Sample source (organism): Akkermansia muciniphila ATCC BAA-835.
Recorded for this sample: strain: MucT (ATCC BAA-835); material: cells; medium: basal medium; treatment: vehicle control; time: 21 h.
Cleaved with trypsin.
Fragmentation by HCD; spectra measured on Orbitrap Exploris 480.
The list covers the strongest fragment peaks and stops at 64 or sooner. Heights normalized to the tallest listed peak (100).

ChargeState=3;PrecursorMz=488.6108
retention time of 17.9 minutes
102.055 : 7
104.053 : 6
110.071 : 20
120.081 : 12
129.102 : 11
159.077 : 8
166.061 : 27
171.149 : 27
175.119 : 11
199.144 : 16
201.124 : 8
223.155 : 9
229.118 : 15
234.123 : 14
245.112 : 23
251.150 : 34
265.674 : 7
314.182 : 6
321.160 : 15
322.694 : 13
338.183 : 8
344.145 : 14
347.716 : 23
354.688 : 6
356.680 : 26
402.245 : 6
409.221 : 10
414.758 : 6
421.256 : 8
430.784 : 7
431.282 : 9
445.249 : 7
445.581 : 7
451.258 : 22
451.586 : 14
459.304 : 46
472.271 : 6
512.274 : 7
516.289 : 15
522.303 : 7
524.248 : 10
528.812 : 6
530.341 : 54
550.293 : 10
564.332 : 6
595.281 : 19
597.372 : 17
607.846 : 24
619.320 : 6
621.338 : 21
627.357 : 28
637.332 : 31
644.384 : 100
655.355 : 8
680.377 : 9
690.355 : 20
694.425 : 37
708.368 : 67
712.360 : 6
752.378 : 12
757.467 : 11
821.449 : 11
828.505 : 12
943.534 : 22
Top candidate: VVVEDLDPPAGKPK (90%)
Chemical formula: C66H110N16O21
Monoisotopic mass: 1462.8031 Da
Source protein: Uncharacterized protein (Amuc_1485, B2UL34)
Location: 290-303
Taxon: Akkermansia muciniphila
Measured neutral mass: 1462.811 Da
Order taken from the database: V3-D7, P9-K14
Ions assigned: 102.055 is immonium E, 129.102 is y1-H2O, 171.149 is a2, 199.144 is b2, 347.716 is y7^2, 597.372 is y6, 694.425 is y7, 752.378 is b7-H2O